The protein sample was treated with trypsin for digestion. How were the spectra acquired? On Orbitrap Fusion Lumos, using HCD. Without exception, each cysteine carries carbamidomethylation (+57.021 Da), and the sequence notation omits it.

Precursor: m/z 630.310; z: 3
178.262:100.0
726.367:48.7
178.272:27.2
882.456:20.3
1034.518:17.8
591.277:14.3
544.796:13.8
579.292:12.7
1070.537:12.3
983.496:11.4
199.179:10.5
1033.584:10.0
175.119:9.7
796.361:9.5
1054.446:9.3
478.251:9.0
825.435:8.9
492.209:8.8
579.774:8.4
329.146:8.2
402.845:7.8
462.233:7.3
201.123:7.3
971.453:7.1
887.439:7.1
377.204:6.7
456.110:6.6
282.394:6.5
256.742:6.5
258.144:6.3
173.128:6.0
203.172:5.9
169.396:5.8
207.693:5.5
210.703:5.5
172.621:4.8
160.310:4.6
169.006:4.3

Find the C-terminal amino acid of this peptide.
Lysine (K).

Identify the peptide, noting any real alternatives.
AGAEYVVESTGVFTTTEK - very strong

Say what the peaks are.
258.144,y2-H2O
329.146,b4
377.204,y3
478.251,y4
492.209,b5
591.277,b6
726.367,y6
825.435,y7
882.456,y8
983.496,y9
1070.537,y10

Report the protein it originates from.
Glyceraldehyde-3-phosphate dehydrogenase (A0A096NGN6, Papio anubis), residues 90 to 107; it is shared, with other genes numbering 4.

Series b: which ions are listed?
b4, b5 and b6.

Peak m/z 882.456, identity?
You are looking at y8 at m/z 882.456, which corresponds to the last 8 residues (GVFTTTEK), charge 1+.

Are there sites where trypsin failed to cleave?
The peptide contains none.